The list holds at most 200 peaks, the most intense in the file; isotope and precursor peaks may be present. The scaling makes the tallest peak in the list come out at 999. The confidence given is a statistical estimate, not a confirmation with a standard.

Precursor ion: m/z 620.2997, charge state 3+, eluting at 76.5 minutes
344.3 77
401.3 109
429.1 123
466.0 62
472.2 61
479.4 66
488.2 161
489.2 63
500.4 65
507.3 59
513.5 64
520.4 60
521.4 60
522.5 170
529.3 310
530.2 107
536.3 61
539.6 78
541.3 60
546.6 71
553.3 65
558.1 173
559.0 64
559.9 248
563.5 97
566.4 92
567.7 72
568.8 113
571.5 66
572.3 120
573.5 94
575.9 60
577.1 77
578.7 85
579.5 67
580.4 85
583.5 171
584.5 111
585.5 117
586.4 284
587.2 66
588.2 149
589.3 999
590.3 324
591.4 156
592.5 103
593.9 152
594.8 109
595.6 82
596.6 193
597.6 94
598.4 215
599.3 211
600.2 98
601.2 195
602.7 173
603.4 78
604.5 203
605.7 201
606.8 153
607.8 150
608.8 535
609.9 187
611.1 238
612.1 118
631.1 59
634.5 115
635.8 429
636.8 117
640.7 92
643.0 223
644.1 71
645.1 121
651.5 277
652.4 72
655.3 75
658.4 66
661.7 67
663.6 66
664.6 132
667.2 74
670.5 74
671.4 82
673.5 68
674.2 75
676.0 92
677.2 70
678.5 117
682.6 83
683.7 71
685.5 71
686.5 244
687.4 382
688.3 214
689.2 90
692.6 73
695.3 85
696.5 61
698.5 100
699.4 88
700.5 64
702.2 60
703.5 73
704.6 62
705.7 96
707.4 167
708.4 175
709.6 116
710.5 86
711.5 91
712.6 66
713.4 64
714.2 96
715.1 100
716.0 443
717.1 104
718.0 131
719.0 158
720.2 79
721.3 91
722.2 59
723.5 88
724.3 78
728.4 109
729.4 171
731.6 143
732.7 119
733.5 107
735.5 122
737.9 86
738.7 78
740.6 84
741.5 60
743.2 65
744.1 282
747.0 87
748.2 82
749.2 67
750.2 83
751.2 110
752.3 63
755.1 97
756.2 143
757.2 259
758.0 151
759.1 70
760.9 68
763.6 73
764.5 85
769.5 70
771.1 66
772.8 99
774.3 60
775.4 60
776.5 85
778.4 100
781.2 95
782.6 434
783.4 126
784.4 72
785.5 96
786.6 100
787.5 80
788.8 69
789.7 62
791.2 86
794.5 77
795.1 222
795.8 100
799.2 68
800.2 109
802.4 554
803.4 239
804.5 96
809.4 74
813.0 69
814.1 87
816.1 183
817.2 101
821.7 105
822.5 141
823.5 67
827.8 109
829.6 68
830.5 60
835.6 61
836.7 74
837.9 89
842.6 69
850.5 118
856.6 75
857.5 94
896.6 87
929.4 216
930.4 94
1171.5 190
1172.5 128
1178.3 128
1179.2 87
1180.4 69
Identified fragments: {"488.2": "y4+", "589.3": "y5+", "802.4": "y7+", "522.5": "y9++", "651.5": "y11++", "716.0": "y12++", "429.1": "b4+", "558.1": "b5+", "687.4": "b6+", "929.4": "b8+", "529.3": "b9++", "1171.5": "b10+", "586.4": "b10++", "635.8": "b11++", "686.5": "b12++", "671.4": "y6-NH3+", "489.2": "y4+ iso1", "559.0": "b5+ iso1", "590.3": "y5+ iso1", "803.4": "y7+ iso1", "1172.5": "b10+ iso1"}
Best candidate: C[Pyro-carbamidomethyl]GDLEEELKNVTNNLK
Confidence: 70%

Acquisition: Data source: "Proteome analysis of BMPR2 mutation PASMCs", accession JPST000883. The sample under study is from Mus musculus. Sample conditions: material: pulmonary artery smooth muscle cells; treatment: hypoxia. Digest: trypsin. Source instrument: Orbitrap Fusion ETD. Fragment m/z values are accurate only to about 0.5.